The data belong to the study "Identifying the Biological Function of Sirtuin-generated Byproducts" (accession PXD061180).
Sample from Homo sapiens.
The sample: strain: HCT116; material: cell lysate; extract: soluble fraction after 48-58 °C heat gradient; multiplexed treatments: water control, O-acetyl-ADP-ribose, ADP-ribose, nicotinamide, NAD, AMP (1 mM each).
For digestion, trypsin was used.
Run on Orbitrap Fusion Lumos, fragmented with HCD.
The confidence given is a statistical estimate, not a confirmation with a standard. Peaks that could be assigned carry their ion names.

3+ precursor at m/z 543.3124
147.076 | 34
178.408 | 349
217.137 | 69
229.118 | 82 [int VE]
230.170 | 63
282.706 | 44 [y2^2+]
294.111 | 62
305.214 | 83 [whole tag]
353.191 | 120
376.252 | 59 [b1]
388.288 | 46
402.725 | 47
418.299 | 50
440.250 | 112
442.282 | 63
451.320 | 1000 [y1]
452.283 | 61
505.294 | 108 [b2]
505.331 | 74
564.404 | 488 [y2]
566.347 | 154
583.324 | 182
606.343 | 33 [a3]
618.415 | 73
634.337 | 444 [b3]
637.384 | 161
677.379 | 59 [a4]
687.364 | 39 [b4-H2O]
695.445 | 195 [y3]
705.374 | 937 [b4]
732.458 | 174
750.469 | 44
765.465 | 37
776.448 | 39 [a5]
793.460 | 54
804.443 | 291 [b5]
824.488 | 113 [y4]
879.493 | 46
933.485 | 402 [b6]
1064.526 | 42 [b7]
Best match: [+304.2071]-AEEAVEMLK[+304.2071] 99%
PTMs: a TMTpro tag on the N-terminus and a TMTpro tag on K9
Formula: C59[13C]14H124N12[15N]4O22S
Monoisotopic mass: 1626.9148 Da
Precursor error: +0.4 ppm
Matched intensity: 68%
Backbone bonds with an ion: 8 of 8
Protein: tRNA-specific adenosine deaminase 2 (ADAT2, Q7Z6V5)
Taxon: Homo sapiens
Neutral mass: 1626.915 Da
Order not shown by the fragments: none